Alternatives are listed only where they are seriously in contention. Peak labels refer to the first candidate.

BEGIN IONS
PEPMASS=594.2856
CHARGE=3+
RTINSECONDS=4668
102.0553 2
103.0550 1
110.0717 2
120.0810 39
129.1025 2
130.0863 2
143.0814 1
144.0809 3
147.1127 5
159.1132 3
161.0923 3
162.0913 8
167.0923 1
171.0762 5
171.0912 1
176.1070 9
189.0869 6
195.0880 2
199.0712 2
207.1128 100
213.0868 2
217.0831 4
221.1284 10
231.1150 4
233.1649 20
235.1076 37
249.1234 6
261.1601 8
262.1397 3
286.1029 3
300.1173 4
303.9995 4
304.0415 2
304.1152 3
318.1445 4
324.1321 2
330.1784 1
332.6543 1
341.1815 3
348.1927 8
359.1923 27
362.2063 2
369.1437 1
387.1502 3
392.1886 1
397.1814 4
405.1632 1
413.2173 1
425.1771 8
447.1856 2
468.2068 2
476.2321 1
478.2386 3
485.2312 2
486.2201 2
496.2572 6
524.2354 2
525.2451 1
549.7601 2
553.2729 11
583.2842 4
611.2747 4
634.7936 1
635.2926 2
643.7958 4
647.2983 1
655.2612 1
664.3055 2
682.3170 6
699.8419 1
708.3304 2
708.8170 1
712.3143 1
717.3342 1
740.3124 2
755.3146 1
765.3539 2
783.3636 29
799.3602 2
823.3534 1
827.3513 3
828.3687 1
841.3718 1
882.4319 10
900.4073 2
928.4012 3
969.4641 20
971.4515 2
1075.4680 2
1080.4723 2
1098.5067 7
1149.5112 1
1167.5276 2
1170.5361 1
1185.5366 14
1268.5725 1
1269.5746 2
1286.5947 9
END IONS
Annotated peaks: 147.11 -> y1, 262.14 -> y2, 359.19 -> y3, 496.26 -> y4, 553.27 -> y5, 682.32 -> y6, 783.36 -> y7, 392.19 -> y7²⁺, 882.43 -> y8, 969.46 -> y9, 485.23 -> y9²⁺, 1098.51 -> y10, 549.76 -> y10²⁺, 1185.54 -> y11, 1286.59 -> y12, 643.80 -> y12²⁺, 717.33 -> y13²⁺, 235.11 -> b2, 348.19 -> b3, 129.10 -> y1-H2O, 130.09 -> y1-NH3, 341.18 -> y3-H2O, 478.24 -> y4-H2O, 664.31 -> y6-H2O, 332.65 -> y6-H2O²⁺, 765.35 -> y7-H2O, 476.23 -> y9-H2O²⁺, 1167.53 -> y11-H2O, 1268.57 -> y12-H2O, 634.79 -> y12-H2O²⁺, 708.33 -> y13-H2O²⁺, 708.82 -> y13-NH3²⁺, 330.18 -> b3-H2O, 207.11 -> a2, 161.09 -> TS-CO internal, 167.09 -> GH-CO internal, 171.08 -> TS-H2O internal, 189.09 -> TS internal, 195.09 -> GH internal, 199.07 -> SE-H2O internal, 213.09 -> PD internal, 217.08 -> SE internal, 221.13 -> FT-CO internal, 231.12 -> FT-H2O internal, 233.16 -> FL-CO internal, 249.12 -> FT internal, 261.16 -> FL internal, 286.10 -> SES-H2O internal, 304.12 -> SES internal, 324.13 -> EGH internal, 362.21 -> LFT internal, 405.16 -> TSES internal, 425.18 -> TEGH internal, 102.06 -> immonium E, 110.07 -> immonium H, 120.08 -> immonium F, 635.29 -> y12-H2O²⁺ isotope, 1269.57 -> y12-H2O isotope
Leading candidate: SFLFTSESVTEGHPDK - 99%
Modifications: none; Precursor error: +1.9 ppm; Intensity explained: 83%; Backbone bonds with an ion: 14 of 15; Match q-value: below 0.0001; Source protein: S-adenosylmethionine synthase (metK, A0AAI8QG96); Position in protein: 4-19; Species: Helicobacter cinaedi; Measured neutral mass: 1779.835 Da

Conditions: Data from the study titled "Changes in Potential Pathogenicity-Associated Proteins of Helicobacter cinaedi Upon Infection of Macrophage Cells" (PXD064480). Taxon: Helicobacter cinaedi CCUG 18818 = ATCC BAA-847. Recorded for this sample: strain: ATCC BAA-847. The digestion used trypsin. Measurements were performed with Q Exactive HF as the instrument.